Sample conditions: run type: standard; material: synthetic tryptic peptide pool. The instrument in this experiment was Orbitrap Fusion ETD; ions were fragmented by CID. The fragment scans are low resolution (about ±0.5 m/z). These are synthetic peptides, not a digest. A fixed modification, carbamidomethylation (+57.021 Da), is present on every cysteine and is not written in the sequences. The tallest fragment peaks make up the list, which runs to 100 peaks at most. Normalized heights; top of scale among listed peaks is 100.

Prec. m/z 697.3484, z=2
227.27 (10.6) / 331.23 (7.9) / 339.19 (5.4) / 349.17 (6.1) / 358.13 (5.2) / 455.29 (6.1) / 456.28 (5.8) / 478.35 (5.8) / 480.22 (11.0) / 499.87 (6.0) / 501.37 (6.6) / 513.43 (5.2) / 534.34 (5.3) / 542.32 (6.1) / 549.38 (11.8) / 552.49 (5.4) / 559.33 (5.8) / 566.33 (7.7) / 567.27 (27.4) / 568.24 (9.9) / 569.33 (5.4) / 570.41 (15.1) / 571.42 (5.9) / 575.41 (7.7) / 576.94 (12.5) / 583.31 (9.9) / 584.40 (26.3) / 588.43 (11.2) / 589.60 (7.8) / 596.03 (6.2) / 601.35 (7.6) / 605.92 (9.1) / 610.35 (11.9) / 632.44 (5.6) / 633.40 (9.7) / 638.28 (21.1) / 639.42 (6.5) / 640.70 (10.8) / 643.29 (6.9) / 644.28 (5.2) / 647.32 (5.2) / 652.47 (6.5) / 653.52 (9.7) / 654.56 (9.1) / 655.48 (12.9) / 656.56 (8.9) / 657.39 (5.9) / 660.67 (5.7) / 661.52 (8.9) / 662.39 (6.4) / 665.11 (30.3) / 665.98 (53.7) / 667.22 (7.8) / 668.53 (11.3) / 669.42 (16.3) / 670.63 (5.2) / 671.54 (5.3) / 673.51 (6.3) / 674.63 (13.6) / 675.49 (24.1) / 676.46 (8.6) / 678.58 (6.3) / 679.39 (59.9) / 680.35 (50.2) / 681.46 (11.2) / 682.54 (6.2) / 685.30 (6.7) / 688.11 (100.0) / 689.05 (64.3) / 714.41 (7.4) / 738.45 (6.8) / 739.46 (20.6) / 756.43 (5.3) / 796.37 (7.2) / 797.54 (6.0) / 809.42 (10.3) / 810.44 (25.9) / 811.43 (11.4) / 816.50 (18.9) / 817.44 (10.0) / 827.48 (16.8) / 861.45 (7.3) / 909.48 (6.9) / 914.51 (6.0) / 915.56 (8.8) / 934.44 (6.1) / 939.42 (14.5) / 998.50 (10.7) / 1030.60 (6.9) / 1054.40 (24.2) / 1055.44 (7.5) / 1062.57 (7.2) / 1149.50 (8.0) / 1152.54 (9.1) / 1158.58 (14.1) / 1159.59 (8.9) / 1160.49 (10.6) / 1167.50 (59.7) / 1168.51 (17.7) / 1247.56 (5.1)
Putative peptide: ILLDEATASMDSK
Posterior probability: 99%
Mods: none; Formula: C58H100N14O23S; Mass error: +1.1 ppm; Matched intensity: 38%; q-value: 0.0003; Neutral mass: 1392.682 Da; Residues whose order the peaks leave open: none
Interpreted peaks: y3 349.17 | y4 480.22 | y5 567.27 | y6 638.28 | y8 810.44 | y9 939.42 | y10 1054.40 | y11 1167.50 | b2 227.27 | b4 455.29 | b5 584.40 | b6 655.48 | b7 756.43 | b8 827.48 | b9 914.51 | b11 1160.49 | b12 1247.56 | y3-H2O 331.23 | y11-H2O 1149.50 | b5-H2O 566.33 | b7-H2O 738.45 | b8-H2O 809.42 | y7 or b7-NH3 739.46 | precursor-H2O++ 688.11 | y5 M+1 568.24 | y6 M+1 639.42 | y8 M+1 811.43 | y10 M+1 1055.44 | y11 M+1 1168.51